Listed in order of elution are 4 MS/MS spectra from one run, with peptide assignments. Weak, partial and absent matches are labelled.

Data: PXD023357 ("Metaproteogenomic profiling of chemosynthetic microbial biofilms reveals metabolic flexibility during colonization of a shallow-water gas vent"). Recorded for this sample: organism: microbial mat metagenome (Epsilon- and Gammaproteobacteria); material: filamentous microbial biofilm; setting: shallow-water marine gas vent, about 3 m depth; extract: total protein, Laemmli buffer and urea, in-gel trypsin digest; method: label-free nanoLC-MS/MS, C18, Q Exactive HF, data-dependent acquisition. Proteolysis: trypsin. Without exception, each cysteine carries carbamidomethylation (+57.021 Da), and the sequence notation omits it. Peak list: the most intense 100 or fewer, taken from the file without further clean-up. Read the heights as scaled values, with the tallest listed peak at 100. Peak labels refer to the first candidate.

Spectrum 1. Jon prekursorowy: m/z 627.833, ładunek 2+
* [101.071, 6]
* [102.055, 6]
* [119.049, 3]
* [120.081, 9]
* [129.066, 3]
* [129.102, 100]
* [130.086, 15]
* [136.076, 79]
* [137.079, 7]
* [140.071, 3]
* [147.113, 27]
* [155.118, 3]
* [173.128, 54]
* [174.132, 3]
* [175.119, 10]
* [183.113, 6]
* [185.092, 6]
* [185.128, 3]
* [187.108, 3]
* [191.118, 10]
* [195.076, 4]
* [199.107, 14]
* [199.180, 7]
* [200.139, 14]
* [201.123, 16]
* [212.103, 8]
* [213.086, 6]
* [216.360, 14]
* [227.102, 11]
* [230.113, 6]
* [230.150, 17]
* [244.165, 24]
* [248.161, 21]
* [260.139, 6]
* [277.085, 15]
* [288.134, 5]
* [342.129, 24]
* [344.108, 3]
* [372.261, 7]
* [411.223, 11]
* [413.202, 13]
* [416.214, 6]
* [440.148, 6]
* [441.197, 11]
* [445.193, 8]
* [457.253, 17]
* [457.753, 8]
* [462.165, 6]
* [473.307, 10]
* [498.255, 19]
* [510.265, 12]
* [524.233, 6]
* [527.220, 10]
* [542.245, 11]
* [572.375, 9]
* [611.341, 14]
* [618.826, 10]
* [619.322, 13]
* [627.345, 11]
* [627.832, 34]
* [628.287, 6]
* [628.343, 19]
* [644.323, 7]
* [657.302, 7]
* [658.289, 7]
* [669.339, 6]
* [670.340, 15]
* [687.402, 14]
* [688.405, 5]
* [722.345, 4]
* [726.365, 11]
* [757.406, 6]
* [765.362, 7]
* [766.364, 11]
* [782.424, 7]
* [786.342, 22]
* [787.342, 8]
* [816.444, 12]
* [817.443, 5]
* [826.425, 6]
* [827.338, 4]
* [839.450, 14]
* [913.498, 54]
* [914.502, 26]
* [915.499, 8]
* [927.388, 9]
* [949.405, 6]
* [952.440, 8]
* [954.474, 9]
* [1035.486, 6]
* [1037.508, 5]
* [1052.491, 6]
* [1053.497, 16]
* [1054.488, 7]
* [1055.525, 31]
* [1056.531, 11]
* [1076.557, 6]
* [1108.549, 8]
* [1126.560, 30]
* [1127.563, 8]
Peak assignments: -
Putative peptide: unknown

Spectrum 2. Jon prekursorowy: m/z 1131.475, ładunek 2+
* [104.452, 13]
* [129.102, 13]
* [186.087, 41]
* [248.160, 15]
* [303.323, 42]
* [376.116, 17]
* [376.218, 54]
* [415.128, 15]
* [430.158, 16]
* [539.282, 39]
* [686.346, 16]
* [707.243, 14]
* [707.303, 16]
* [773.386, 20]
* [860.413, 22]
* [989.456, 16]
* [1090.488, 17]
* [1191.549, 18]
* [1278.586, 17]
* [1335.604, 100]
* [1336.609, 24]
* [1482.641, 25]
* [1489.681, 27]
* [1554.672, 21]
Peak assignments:
248.160 y2+ +TK
376.218 y4+ +GA
539.282 y5+ +Y
686.346 y6+ +F
773.386 y7+ +S
860.413 y8+ +S
989.456 y9+ +E
1191.549 y11+ +TT
1278.586 y12+ +S
1335.604 y13+ +G
1482.641 y14+ +M[+15.9949]
186.087 b2+ +AN
129.102 y1-H2O+
1489.681 y15-CH4SO+
415.128 b4-NH3+
376.116 internal MDE
1336.609 y13+ isotope
Putative peptide: ANMDEFAM[+15.9949]GSTTESSFYGATK via the M+1 peak [0.95]

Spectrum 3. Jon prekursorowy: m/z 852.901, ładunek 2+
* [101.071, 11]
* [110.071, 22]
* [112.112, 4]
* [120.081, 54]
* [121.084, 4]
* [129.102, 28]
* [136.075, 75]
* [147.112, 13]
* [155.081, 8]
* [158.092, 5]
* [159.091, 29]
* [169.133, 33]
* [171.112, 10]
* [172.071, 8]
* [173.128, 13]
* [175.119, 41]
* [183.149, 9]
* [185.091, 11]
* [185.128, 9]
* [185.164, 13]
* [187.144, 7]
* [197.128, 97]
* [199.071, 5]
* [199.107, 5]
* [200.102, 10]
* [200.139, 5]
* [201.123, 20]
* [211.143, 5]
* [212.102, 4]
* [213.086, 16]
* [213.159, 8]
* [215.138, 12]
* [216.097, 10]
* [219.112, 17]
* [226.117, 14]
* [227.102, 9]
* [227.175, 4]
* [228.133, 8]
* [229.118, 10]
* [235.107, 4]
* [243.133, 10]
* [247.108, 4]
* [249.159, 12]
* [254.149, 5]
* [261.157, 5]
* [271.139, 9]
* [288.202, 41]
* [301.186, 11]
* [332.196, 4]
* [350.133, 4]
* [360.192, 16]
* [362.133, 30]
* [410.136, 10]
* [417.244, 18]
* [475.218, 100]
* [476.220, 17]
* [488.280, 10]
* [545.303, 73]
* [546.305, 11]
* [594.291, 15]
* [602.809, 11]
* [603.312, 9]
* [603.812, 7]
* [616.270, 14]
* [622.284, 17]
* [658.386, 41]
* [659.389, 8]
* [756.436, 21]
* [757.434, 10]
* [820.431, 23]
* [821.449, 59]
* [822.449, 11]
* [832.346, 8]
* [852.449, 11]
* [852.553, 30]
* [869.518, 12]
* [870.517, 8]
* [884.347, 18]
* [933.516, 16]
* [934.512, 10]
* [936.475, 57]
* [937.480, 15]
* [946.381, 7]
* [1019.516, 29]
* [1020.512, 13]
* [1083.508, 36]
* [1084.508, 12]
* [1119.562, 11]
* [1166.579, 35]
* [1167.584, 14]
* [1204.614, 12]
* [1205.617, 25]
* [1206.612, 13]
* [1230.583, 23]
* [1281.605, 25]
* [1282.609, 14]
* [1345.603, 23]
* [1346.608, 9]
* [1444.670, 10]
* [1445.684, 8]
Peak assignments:
175.119 y1+ +R
288.202 y2+ +L
417.244 y3+ +E
488.280 y4+ +A
545.303 y5+ +G
658.386 y6+ +L
821.449 y7+ +Y
936.475 y8+ +D
1083.508 y9+ +M[+15.9949]
1230.583 y10+ +F
1345.603 y11+ +D
197.128 b2+ +[+26.0157]-IG
360.192 b3+ +Y
475.218 b4+ +D
622.284 b5+ +F
884.347 b7+ +M[+15.9949]D
158.092 y1-NH3+
1019.516 y9-CH4SO+
1166.579 y10-CH4SO+
1281.605 y11-CH4SO+
1444.670 y12-CH4SO+
112.112 a1+
169.133 a2+
332.196 a3+
594.291 a5+
171.112 internal LG
215.138 internal EL-CO
243.133 internal EL
410.136 internal DFM[+15.9949]
120.081 Imm-F
136.075 Imm-Y
121.084 Imm-F isotope
476.220 b4+ isotope
546.305 y5+ isotope
659.389 y6+ isotope
822.449 y7+ isotope
937.480 y8+ isotope
1020.512 y9-CH4SO+ isotope
1084.508 y9+ isotope
1167.584 y10-CH4SO+ isotope
1282.609 y11-CH4SO+ isotope
1346.608 y11+ isotope
1445.684 y12-CH4SO+ isotope
Putative peptide: [+26.0157]-IGYDFM[+15.9949]DYLGAELR [0.45]; else [+26.0157]-LGYDFM[+15.9949]DYLGAELR [0.45]

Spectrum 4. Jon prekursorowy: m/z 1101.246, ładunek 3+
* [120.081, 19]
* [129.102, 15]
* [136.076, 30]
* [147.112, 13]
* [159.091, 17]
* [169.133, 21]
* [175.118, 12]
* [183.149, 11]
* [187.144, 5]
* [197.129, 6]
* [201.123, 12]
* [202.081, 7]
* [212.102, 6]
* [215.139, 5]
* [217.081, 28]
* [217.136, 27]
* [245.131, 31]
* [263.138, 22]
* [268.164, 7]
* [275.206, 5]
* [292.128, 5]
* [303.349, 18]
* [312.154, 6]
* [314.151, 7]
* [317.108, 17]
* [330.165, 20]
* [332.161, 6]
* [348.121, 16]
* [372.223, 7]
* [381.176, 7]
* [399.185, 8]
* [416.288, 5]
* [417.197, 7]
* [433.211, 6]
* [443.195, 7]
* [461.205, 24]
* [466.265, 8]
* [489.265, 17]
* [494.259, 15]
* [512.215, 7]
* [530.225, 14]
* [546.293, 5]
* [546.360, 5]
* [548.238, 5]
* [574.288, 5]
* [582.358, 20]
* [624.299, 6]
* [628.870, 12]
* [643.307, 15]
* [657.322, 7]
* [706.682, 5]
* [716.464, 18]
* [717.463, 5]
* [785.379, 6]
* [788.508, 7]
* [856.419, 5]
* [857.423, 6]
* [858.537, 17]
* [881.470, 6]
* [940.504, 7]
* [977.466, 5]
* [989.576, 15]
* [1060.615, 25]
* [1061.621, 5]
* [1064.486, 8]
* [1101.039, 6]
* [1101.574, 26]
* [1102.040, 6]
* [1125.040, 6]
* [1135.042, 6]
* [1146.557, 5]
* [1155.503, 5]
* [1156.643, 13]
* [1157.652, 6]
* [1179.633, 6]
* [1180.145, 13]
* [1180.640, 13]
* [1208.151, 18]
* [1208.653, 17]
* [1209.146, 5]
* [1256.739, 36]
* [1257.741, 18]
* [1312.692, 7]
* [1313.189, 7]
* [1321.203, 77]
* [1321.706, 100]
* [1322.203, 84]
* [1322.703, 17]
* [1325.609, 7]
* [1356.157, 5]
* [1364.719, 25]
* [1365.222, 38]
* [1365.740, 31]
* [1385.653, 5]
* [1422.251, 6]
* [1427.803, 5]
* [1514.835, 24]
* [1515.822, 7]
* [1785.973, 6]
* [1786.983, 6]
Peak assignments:
147.112 y1+ +K
275.206 y2+ +K
546.360 y5+ +ASL
716.464 y7+ +GL
858.537 y9+ +AA
989.576 y10+ +M
1060.615 y11+ +A
1256.739 y13+ +PV
628.870 y13++
1427.803 y15+ +GN
1514.835 y16+ +S
1785.973 y19+ +GTL
1179.633 y24++
1208.151 y25++ +G
1321.203 y27++ +PE
1364.719 y28++ +S
332.161 b3+ +IM[+15.9949]A
461.205 b4+ +E
574.288 b5+ +L
129.102 y1-H2O+
1312.692 y27-NH3++
197.129 b2-CH4SO+
268.164 b3-CH4SO+
314.151 b3-H2O+
443.195 b4-H2O+
643.307 b6-H2O+
433.211 a4+
546.293 a5+
312.154 internal ELS-H2O
330.165 internal ELS
348.121 internal M[+15.9949]AE
381.176 internal PEGP
494.259 internal PEGPI
657.322 internal PEGPIY
136.076 Imm-Y
717.463 y7+ isotope
1061.621 y11+ isotope
1208.653 y25++ isotope
1209.146 y25++ 2nd isotope
1257.741 y13+ isotope
1313.189 y27-NH3++ isotope
1321.706 y27++ isotope
1322.203 y27++ 2nd isotope
1322.703 y27++ 3rd isotope
1365.222 y28++ isotope
1786.983 y19+ isotope
Putative peptide: IM[+15.9949]AELSPEGPIYQAGTLSGNPVAMAAGLASLKK [0.99]